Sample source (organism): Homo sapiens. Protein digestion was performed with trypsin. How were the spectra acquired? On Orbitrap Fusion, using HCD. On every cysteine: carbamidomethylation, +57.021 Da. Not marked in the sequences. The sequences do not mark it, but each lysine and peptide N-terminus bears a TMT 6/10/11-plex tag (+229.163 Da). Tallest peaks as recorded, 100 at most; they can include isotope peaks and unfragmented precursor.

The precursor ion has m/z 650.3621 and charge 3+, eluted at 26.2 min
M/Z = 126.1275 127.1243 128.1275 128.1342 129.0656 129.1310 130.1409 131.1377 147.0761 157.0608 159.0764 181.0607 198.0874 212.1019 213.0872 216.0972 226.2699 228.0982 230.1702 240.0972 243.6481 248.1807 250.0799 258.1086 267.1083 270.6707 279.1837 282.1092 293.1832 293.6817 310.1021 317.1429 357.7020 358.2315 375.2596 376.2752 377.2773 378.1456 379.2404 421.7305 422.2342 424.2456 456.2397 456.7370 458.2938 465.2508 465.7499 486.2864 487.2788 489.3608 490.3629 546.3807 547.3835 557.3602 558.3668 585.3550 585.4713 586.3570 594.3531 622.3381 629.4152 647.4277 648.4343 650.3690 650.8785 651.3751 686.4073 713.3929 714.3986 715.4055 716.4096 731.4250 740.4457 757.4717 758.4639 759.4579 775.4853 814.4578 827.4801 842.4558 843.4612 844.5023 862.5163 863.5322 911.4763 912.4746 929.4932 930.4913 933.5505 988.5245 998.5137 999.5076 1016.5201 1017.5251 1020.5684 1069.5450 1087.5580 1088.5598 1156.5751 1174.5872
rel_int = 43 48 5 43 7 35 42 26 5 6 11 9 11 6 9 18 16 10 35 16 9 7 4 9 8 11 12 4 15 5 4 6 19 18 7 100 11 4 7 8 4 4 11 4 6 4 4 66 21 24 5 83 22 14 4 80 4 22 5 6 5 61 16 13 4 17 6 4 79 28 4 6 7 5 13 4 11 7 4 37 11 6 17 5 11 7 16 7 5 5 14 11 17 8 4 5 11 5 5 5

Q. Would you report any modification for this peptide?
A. No, nothing to report.

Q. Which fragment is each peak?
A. 376.2752 is y1 | 489.3608 is y2 | 546.3807 is y3 | 647.4277 is y4 | 775.4853 is y5 | 862.5163 is y6 | 933.5505 is y7 | 358.2315 is b1 | 486.2864 is b2 | 585.3550 is b3 | 714.3986 is b4 | 842.4558 is b5 | 929.4932 is b6 | 1016.5201 is b7 | 1087.5580 is b8 | 1174.5872 is b9 | 629.4152 is y4-H2O | 757.4717 is y5-H2O | 758.4639 is y5-NH3 | 379.2404 is y5-H2O 2+ | 844.5023 is y6-H2O | 911.4763 is b6-H2O | 998.5137 is b7-H2O | 1069.5450 is b8-H2O | 1156.5751 is b9-H2O | 458.2938 is a2 | 557.3602 is a3 | 686.4073 is a4 | 814.4578 is a5 | 988.5245 is a7 | 159.0764 is internal SA | 198.0874 is internal QS-H2O | 216.0972 is internal QS | 240.0972 is internal EQ-H2O | 258.1086 is internal EQ | 317.1429 is internal SQT | 230.1702 is cleaved tag | 126.1275 is tag reporter | 127.1243 is tag reporter | 128.1275 is tag reporter | 128.1342 is tag reporter | 129.1310 is tag reporter | 130.1409 is tag reporter | 131.1377 is tag reporter | 377.2773 is y1 13C | 490.3629 is y2 13C | 547.3835 is y3 13C | 558.3668 is a3 13C | 586.3570 is b3 13C | 648.4343 is y4 13C | 715.4055 is b4 13C | 716.4096 is b4 13C2 | 843.4612 is b5 13C | 912.4746 is b6-H2O 13C | 930.4913 is b6 13C | 1017.5251 is b7 13C | 1088.5598 is b8 13C

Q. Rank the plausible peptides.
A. QQVEQSSASQTGIK
Certainty: confident

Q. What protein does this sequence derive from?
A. Serine/threonine-protein kinase WNK1 (WNK1, Q9H4A3), residues 591 to 604.

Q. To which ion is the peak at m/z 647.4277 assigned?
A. The ion y4 gives the peak at m/z 647.4277; it corresponds to the last 4 residues (TGIK), charge 1+.

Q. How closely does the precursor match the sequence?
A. Theory gives m/z 650.3616; the error is then +0.7 ppm.